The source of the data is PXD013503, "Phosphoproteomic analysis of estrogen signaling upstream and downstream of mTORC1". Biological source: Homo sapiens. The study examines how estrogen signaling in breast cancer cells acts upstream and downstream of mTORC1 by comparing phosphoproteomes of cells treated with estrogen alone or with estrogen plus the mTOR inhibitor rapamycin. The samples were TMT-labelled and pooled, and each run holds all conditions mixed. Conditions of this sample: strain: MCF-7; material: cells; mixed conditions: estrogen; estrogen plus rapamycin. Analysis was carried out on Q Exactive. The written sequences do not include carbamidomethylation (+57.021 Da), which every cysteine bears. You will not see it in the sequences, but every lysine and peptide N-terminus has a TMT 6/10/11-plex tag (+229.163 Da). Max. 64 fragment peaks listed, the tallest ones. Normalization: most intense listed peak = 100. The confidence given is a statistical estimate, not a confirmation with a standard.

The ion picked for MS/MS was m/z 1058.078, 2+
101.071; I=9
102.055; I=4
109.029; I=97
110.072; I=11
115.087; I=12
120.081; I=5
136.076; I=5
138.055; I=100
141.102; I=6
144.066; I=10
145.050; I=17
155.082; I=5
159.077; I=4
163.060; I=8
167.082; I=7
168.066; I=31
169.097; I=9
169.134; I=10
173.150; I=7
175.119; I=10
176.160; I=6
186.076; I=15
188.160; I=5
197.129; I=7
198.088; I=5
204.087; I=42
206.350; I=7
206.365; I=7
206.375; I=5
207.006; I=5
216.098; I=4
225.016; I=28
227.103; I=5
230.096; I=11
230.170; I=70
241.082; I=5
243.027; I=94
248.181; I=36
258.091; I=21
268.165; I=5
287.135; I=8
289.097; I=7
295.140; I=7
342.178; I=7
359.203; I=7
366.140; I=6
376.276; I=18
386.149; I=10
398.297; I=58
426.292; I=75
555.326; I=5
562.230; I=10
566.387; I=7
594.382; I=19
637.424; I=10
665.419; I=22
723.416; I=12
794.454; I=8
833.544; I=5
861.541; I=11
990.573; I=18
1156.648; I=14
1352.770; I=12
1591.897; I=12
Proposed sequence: PVPAAPVPS(ph)PVAPAPVPSR
Conf.: 0.99
Mods: phosphorylation on S9
Chemical formula: C92[13C]4H157N23[15N]O27P
Explained intensity: 35%
Species: Homo sapiens
Order not fixed by the main ion series: P1-V2, P3-A4, P6-V7, P8-S9, P10-V11, P13-A14, P15-V16, P17-S18
Ions assigned: y1 at 175.119, cleaved tag at 230.170, int. VPA at 268.165, y3-NH3 at 342.178, y3 at 359.203, a2 at 398.297, b2 at 426.292, y5 at 555.326, a4 at 566.387, b4 at 594.382, a5 at 637.424, b5 at 665.419, y7 at 723.416, y8 at 794.454, a7 at 833.544, b7 at 861.541, y10 at 990.573, y12-H3PO4 at 1156.648, y14-H3PO4 at 1352.770, y17-H3PO4 at 1591.897